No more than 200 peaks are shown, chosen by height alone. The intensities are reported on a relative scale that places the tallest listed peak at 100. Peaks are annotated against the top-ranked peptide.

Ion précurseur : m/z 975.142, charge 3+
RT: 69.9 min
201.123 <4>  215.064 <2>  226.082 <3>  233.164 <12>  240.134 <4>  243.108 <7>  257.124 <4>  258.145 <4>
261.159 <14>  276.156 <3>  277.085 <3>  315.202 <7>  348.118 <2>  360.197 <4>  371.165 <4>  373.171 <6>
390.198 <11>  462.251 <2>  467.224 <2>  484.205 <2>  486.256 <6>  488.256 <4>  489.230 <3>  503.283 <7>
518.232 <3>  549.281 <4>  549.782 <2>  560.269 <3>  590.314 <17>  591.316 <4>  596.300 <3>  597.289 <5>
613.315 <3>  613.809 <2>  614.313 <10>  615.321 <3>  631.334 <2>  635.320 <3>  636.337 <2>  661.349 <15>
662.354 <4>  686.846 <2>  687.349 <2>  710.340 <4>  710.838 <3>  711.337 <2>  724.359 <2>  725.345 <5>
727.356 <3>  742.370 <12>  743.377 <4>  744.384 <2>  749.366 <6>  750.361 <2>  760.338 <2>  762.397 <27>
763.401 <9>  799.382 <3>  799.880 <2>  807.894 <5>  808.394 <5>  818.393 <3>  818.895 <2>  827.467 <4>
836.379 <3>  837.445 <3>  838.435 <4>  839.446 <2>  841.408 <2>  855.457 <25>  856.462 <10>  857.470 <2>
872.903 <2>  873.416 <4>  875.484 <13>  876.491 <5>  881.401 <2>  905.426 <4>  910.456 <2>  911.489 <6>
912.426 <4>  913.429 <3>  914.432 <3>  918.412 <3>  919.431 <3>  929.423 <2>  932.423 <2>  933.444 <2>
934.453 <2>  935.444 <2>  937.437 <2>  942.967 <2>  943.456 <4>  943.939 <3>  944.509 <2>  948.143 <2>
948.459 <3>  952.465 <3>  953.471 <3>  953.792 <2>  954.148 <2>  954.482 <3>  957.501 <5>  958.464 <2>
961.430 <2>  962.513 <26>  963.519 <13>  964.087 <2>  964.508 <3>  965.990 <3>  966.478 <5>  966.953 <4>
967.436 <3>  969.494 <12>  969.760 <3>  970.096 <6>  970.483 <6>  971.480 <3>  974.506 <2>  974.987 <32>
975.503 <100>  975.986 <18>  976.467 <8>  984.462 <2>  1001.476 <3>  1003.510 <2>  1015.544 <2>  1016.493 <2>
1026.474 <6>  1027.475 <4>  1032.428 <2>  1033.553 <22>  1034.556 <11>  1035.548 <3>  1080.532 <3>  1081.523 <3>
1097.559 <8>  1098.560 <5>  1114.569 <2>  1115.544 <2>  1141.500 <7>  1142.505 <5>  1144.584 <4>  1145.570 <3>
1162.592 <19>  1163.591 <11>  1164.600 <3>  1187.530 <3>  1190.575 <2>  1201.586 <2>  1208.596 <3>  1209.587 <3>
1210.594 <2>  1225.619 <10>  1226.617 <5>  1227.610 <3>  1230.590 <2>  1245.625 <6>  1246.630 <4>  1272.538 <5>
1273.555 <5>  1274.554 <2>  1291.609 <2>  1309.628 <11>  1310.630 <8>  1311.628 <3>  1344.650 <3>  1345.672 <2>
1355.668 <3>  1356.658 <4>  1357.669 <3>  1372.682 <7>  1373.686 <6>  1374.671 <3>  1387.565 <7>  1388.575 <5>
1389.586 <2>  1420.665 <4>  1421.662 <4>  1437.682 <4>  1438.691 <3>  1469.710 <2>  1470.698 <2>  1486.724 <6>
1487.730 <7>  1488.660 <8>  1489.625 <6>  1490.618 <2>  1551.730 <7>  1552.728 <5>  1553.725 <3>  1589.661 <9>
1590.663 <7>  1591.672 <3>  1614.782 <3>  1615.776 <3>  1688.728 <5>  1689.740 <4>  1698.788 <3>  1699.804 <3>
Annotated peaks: 762.40 is y7 | 962.51 is y9 | 855.46 is b7 | 1033.55 is y10 | 1162.59 is y11 | 590.31 is y5 | 661.35 is y6 | 875.48 is y8 | 963.52 is y9 M+1 | 742.37 is b6 | 969.49 is b8 | 1163.59 is y11 M+1 | 390.20 is y3 | 1309.63 is y12 | 1034.56 is y10 M+1 | 856.46 is b7 M+1 | 614.31 is b5 | 1225.62 is b10 | 763.40 is y7 M+1 | 1097.56 is b9 | 1310.63 is y12 M+1 | 1487.73 is y14-CH4SO | 503.28 is y4 | 1372.68 is b11 | 1551.73 is y14 | 243.11 is NQ internal | 373.17 is b3 | 1026.47 is y18-NH3^2 | 1373.69 is y13-CH4SO | 1486.72 is b12 | 1245.63 is y12-CH4SO | 486.26 is b4 | 1226.62 is b10 M+1 | 1552.73 is y14 M+1 | 1098.56 is b9 M+1 | 597.29 is b5-NH3 | 876.49 is y8 M+1 | 807.89 is b13^2 | 725.35 is b6-NH3 | 838.44 is b7-NH3 | 662.35 is y6 M+1 | 710.34 is y13-H2O^2 | 371.17 is NQQ internal | 591.32 is y5 M+1 | 1144.58 is y11-H2O | 1421.66 is y13-NH3 M+1 | 743.38 is b6 M+1 | 258.15 is b2 | 1437.68 is y13 | 905.43 is y16-NH3^2 | 1246.63 is y12-CH4SO M+1 | 1420.67 is y13-NH3 | 257.12 is QQ internal | 549.28 is b9^2 | 240.13 is b2-H2O | 201.12 is SL internal | 1208.60 is b10-NH3 | 952.47 is b8-NH3 | 1164.60 is y11 M+2 | 1698.79 is y15 | 613.32 is b10^2 | 1355.67 is b11-NH3 | 1311.63 is y12 M+2 | 799.38 is b13-NH3^2 | 837.45 is b7-H2O | 276.16 is y2 | 1227.61 is b10 M+2 | 1080.53 is b9-NH3 | 1699.80 is y15 M+1 | 518.23 is NQQF internal | 615.32 is b5 M+1 | 1438.69 is y13 M+1 | 596.30 is b5-H2O | 953.47 is b8-NH3 M+1 | 710.84 is y13-H2O^2 M+1 | 1145.57 is y11-NH3 | 1553.73 is y14 M+2 | 1614.78 is b13 | 1081.52 is b18^2 | 1615.78 is b13 M+1 | 277.09 is M[Oxidation]E internal | 857.47 is b7 M+2 | 944.51 is y9-H2O | 724.36 is b6-H2O | 711.34 is y13-H2O^2 M+2 | 872.90 is b14-NH3^2 | 1469.71 is b12-NH3 | 839.45 is b7-NH3 M+1 | 686.85 is b11^2 | 1015.54 is y10-H2O | 1291.61 is y12-H2O | 744.38 is b6 M+2 | 799.88 is b13-NH3^2 M+1 | 687.35 is b11^2 M+1 | 549.78 is b9^2 M+1
Rank 1: KEDLQQINQQFNQM[Oxidation]EASLTASLNEK
Probability: 0.99
Modifications: oxidation on M14; Monoisotopic mass: 2922.4029 Da; Intensity explained: 53%; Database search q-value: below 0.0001; Protein: EF-hand domain-containing protein (Esi_0060_0090, D8LQT7); Residues: 129-153; Organism: Ectocarpus siliculosus; Precursor neutral mass: 2922.404 Da
Further peaks fit a co-eluting peptide: FIVTTDMDNYNFQNAR/2 at m/z 974.95, with 261.16 is b2 | 360.20 is y3 | 488.26 is y4 | 749.37 is y6 | 808.39 is b7 | 912.43 is y7 | 1141.50 is y9 | 1272.54 is y10 | 1387.57 is y11 | 1589.66 is y13 | 1688.73 is y14

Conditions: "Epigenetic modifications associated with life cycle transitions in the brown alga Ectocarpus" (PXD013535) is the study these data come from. organism=Ectocarpus siliculosus. Sample details: strain: Ec32; material: histones from isolated nuclei; extract: acid-extracted histones, SDS-PAGE gel band, protease digest. Proteolytic enzyme: trypsin. Fragment spectra were generated by HCD and measured on Q Exactive HF-X.